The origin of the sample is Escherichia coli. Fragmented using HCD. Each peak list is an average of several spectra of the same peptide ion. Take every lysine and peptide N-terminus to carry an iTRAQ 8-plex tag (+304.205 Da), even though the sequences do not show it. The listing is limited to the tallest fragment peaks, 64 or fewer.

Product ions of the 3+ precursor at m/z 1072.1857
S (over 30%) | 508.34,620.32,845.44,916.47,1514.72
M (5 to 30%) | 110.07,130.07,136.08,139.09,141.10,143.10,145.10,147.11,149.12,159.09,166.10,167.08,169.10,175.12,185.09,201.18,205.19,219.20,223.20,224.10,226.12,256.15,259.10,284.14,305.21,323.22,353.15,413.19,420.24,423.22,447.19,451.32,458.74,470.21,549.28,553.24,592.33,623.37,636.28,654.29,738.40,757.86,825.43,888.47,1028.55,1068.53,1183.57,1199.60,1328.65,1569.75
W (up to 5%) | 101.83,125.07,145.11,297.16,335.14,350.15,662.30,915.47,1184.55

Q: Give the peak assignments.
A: 451.32 y(1) | 508.34 y(2) | 623.37 y(3) | 738.40 y(4) | 825.43 y(5) | 1068.53 y(7) | 1183.57 y(8) | 1514.72 y(11) | 757.86 y(11)++ | 420.24 b(1) | 549.28 b(2) | 620.32 b(3) | 845.44 b(5) | 916.47 b(6) | 1199.60 b(8) | 1328.65 b(9) | 1569.75 b(12)-H2O | 592.33 a(3) | 888.47 a(6) | 141.10 internal-AP-CO | 169.10 internal-AP | 226.12 internal-PQ | 256.15 internal-PW-CO | 284.14 internal-PW | 297.16 internal-APQ | 413.19 internal-PWE | 447.19 internal-PAYD | 470.21 internal-PWEG | 136.08 Imm-Y | 159.09 Imm-W | 305.21 intact tag | 1184.55 y(8) isotope

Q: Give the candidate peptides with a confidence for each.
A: DEAPQAPWEGTTIPAYDGWSDDGK (0.99)